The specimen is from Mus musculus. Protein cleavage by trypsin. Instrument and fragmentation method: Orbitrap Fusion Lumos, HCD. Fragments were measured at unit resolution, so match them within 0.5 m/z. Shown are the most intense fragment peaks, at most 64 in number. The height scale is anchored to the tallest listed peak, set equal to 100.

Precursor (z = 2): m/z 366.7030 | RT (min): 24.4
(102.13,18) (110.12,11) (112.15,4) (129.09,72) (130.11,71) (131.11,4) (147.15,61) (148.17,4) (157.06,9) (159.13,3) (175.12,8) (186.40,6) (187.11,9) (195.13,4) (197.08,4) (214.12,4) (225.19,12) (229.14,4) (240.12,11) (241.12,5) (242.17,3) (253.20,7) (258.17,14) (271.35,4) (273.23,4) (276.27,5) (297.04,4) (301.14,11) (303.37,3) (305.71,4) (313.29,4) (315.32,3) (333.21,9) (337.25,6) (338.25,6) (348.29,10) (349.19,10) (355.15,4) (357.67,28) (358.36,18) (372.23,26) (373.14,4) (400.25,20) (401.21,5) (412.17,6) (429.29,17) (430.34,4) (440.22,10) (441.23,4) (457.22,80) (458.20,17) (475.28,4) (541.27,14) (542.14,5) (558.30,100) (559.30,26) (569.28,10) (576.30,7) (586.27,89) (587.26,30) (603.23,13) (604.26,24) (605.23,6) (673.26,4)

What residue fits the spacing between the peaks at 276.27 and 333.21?
Taking the difference yields 56.94, in agreement with glycine (G), residue mass 57.02.

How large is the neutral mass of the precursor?
Using (m/z − 1.00728) × 2, the mass is 731.391 Da.

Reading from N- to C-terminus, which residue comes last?
It is lysine (K).

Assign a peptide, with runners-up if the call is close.
RGSVGEK (prob. 0.99)

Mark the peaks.
mz,ion
129.09,a1 or y1-H2O
147.15,y1
197.08,b2-NH3
214.12,b2
258.17,y2-H2O
273.23,a3
276.27,y2
301.14,b3
333.21,y3
357.67,precursor-H2O++
372.23,a4
400.25,b4
401.21,b4 isotope
429.29,a5
440.22,b5-NH3
441.23,b5-NH3 isotope
457.22,b5
458.20,b5 isotope
558.30,a6 or y6-H2O
569.28,b6-NH3
576.30,y6
586.27,b6
587.26,b6 isotope

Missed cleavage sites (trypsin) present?
1, namely after R1.